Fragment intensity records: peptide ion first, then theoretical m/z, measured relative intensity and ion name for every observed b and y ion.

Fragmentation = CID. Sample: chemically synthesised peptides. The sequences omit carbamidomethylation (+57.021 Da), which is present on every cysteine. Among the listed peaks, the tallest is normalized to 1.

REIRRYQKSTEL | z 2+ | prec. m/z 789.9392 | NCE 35
1. mass=286.151, height=0.060 "b2"
2. mass=555.336, height=0.060 "b4"
3. mass=565.831, height=0.120 "b8(2+)"
4. mass=577.319, height=0.040 "y5"
5. mass=609.347, height=0.060 "b9(2+)"
6. mass=647.367, height=0.100 "y10(2+)"
7. mass=659.871, height=0.060 "b10(2+)"
8. mass=711.437, height=0.280 "b5"
9. mass=724.392, height=1.000 "b11(2+)"
10. mass=868.441, height=0.100 "y7"
11. mass=1024.542, height=0.080 "y8"
12. mass=1293.727, height=0.080 "y10"
13. mass=1422.770, height=0.020 "y11"

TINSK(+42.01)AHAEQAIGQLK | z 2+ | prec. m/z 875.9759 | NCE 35
1. mass=260.197, height=0.040 "y2"
2. mass=329.182, height=0.040 "b3"
3. mass=388.255, height=0.040 "y3"
4. mass=416.214, height=0.010 "b4"
5. mass=433.230, height=0.050 "b8(2+)"
6. mass=445.277, height=0.460 "y4"
7. mass=479.272, height=0.040 "y9(2+)"
8. mass=497.751, height=0.020 "b9(2+)"
9. mass=547.801, height=0.030 "y10(2+)"
10. mass=558.361, height=0.190 "y5"
11. mass=561.781, height=0.020 "b10(2+)"
12. mass=583.320, height=0.050 "y11(2+)"
13. mass=586.320, height=0.050 "b5"
14. mass=597.299, height=0.120 "b11(2+)"
15. mass=629.398, height=0.210 "y6"
16. mass=653.841, height=0.070 "b12(2+)"
17. mass=657.357, height=0.080 "b6"
18. mass=668.373, height=0.070 "y12(2+)"
19. mass=682.352, height=0.080 "b13(2+)"
20. mass=711.889, height=0.370 "y13(2+)"
21. mass=746.381, height=0.140 "b14(2+)"
22. mass=757.457, height=0.180 "y7"
23. mass=768.910, height=1.000 "y14(2+)"
24. mass=794.416, height=0.310 "b7"
25. mass=802.923, height=0.250 "b15(2+)"
26. mass=825.452, height=0.090 "y15(2+)"
27. mass=865.453, height=0.230 "b8"
28. mass=886.499, height=0.240 "y8"
29. mass=957.536, height=0.510 "y9"
30. mass=994.495, height=0.280 "b9"
31. mass=1094.595, height=0.860 "y10"
32. mass=1122.554, height=0.190 "b10"
33. mass=1165.632, height=0.620 "y11"
34. mass=1193.591, height=0.210 "b11"
35. mass=1306.675, height=0.490 "b12"
36. mass=1335.738, height=0.060 "y12"
37. mass=1363.696, height=0.080 "b13"
38. mass=1422.770, height=0.050 "y13"
39. mass=1491.755, height=0.140 "b14"
40. mass=1536.813, height=0.030 "y14"
41. mass=1604.839, height=0.090 "b15"

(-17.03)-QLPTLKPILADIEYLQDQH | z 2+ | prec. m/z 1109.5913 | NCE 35
1. mass=399.162, height=0.020 "y3"
2. mass=423.224, height=0.130 "b4"
3. mass=494.315, height=0.020 "b9(2+)"
4. mass=527.221, height=0.090 "y4"
5. mass=536.308, height=0.070 "b5"
6. mass=587.348, height=0.040 "b11(2+)"
7. mass=616.283, height=0.020 "y10(2+)"
8. mass=640.305, height=0.090 "y5"
9. mass=643.890, height=0.060 "b12(2+)"
10. mass=664.403, height=0.020 "b6"
11. mass=672.825, height=0.050 "y11(2+)"
12. mass=708.411, height=0.040 "b13(2+)"
13. mass=729.367, height=0.060 "y12(2+)"
14. mass=761.456, height=0.140 "b7"
15. mass=777.894, height=0.020 "y13(2+)"
16. mass=789.943, height=0.010 "b14(2+)"
17. mass=803.368, height=0.210 "y6"
18. mass=841.941, height=0.150 "y14(2+)"
19. mass=846.485, height=0.060 "b15(2+)"
20. mass=874.540, height=0.070 "b8"
21. mass=898.483, height=0.160 "y15(2+)"
22. mass=910.514, height=0.050 "b16(2+)"
23. mass=932.411, height=0.180 "y7"
24. mass=968.027, height=0.070 "b17(2+)"
25. mass=987.624, height=0.040 "b9"
26. mass=997.533, height=0.210 "y17(2+)"
27. mass=1032.057, height=0.060 "b18(2+)"
28. mass=1045.495, height=0.400 "y8"
29. mass=1054.075, height=0.080 "y18(2+)"
30. mass=1058.661, height=0.020 "b10"
31. mass=1160.522, height=0.160 "y9"
32. mass=1173.688, height=0.170 "b11"
33. mass=1231.559, height=0.220 "y10"
34. mass=1286.772, height=0.100 "b12"
35. mass=1344.643, height=0.060 "y11"
36. mass=1415.814, height=0.090 "b13"
37. mass=1457.727, height=0.050 "y12"
38. mass=1554.780, height=1.000 "y13"
39. mass=1578.878, height=0.060 "b14"
40. mass=1682.875, height=0.100 "y14"
41. mass=1691.962, height=0.050 "b15"
42. mass=1820.020, height=0.040 "b16"
43. mass=1935.047, height=0.120 "b17"